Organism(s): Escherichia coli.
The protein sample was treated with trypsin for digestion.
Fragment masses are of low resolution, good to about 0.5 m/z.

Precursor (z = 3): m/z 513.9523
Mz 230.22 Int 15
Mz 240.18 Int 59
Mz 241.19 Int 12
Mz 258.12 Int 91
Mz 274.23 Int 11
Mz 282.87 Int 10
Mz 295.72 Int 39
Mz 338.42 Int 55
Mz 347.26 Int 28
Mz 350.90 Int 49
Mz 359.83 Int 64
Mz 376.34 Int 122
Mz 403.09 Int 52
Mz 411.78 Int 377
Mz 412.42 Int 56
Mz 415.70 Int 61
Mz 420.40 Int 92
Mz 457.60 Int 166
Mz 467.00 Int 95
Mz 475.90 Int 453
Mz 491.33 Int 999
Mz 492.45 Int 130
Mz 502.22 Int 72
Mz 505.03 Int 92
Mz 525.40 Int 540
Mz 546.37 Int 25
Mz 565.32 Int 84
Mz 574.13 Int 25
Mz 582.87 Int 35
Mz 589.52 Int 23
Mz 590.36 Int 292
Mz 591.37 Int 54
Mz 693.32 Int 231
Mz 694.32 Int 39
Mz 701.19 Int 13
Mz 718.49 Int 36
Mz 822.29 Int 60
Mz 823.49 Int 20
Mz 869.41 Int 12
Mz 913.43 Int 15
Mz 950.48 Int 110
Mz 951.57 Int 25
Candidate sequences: {"(+229.16)-SFTQEQVDK(+229.16)": "99%"}
Elemental formula: C62[13C]8H112N14[15N]2O22 | Precursor mass error: +0.3 ppm | From protein: Bifunctional aldehyde-alcohol dehydrogenase AdhE (adhE, P0A9Q8) | Location: 25-33 | Taxon: Escherichia coli | Stretches of unproven order: S1-T3
Ions assigned:
* 295.72 = y3²⁺
* 338.42 = b4-H2O²⁺
* 347.26 = b4²⁺
* 350.90 = y4-H2O²⁺
* 359.83 = y4²⁺
* 376.34 = y1
* 411.78 = b5²⁺
* 467.00 = b6-H2O²⁺
* 475.90 = b6²⁺
* 491.33 = y2
* 492.45 = y2 isotope
* 525.40 = b7²⁺
* 565.32 = b3
* 582.87 = b8²⁺
* 590.36 = y3
* 591.37 = y3 isotope
* 693.32 = b4
* 694.32 = b4 isotope
* 718.49 = y4
* 822.29 = b5
* 823.49 = b5 isotope
* 950.48 = b6
* 951.57 = b6 isotope